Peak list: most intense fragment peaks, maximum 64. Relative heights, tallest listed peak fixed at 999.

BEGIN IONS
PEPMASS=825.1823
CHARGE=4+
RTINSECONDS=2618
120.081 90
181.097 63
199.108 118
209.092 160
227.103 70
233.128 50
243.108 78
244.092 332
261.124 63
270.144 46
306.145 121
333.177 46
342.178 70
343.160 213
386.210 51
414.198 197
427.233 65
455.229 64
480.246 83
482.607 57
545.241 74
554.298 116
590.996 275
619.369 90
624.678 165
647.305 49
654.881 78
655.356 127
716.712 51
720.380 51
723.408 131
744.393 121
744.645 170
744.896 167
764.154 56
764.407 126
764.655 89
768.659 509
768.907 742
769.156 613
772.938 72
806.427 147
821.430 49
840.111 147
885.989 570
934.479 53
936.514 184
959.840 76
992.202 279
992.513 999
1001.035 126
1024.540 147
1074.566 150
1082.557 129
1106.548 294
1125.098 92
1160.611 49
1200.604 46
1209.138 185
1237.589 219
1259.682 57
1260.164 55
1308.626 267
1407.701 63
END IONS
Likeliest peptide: EPPPPYVTPATFETPEVHAGTGVVGNKPRPR
Assignment confidence: 0.99
Modifications: none
Elemental formula: C149H229N41O44
Share of listed intensity explained: 68%
Protein: Splicing factor ESS-2 homolog (ESS2, Q96DF8)
Peak labels:
- 120.081: imm(F)
- 199.108: a2
- 209.092: b2-H2O
- 227.103: b2
- 233.128: int(PY-CO)
- 261.124: int(PY)
- 270.144: int(TPA)
- 306.145: b3-H2O
- 455.229: int(PPPY)
- 482.607: y14+++
- 554.298: int(PPPYV)
- 590.996: y17+++
- 624.678: y18+++
- 647.305: int(PATFET)
- 654.881: y13++
- 716.712: y20+++
- 723.408: y14++
- 744.393: y28++++
- 744.645: y28++++ iso1
- 744.896: y28++++ iso2
- 768.659: y29++++
- 768.907: y29++++ iso1
- 769.156: y29++++ iso2
- 772.938: y15++
- 806.427: y23+++
- 840.111: y24+++
- 885.989: y17++
- 936.514: y18++
- 959.840: y27+++
- 992.513: y19-NH3++
- 1001.035: y19++
- 1024.540: y29+++
- 1074.566: y20++
- 1125.098: y21++
- 1160.611: y22++
- 1209.138: y23++

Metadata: The sample originates from Homo sapiens. The protein sample was treated with trypsin for digestion. Fragmentation was done with HCD.